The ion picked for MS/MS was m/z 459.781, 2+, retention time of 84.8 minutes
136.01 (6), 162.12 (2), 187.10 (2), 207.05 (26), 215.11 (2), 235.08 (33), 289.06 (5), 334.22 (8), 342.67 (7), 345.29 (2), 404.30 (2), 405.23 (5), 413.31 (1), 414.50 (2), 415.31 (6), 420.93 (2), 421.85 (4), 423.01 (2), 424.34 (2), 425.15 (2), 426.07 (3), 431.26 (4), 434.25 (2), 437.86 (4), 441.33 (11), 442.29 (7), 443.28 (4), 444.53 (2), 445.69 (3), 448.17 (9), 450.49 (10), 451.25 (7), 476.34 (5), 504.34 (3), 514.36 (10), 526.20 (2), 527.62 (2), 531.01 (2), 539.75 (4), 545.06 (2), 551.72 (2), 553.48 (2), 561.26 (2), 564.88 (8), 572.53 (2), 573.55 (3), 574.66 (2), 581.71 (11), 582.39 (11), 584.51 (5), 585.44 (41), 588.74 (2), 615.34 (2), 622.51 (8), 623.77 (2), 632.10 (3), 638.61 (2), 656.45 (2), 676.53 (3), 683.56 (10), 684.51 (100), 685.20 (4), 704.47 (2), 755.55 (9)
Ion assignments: y3+ = 415.31, y4+ = 514.36, y5+ = 585.44, y6+ = 684.51, y7+ = 755.55, b2+ = 235.08, b3+ = 334.22, b4+ = 405.23, b5+ = 504.34, a2+ = 207.05, a5+ = 476.34
Likeliest peptide: YAVAVFLK[+8.0142]
Posterior probability: 98%
Next best: none
Calculated mass: 917.5466 Da; Bond coverage: 5 of 7; Protein match: Peptidase M20 dimerisation domain-containing protein (NWMN_0511, A0A0H3K762); Position in protein: 376-383; Order not shown by the fragments: F6-K8

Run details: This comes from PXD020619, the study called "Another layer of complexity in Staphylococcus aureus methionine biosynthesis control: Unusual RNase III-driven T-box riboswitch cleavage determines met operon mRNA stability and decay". Material from Staphylococcus aureus subsp. aureus str. Newman was analysed. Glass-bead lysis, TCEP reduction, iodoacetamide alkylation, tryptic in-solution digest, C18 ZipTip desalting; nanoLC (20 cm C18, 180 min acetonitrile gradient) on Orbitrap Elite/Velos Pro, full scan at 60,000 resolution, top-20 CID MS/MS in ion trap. Protease used: trypsin. Fragmented using CID. Fragments were measured at unit resolution, so match them within 0.5 m/z.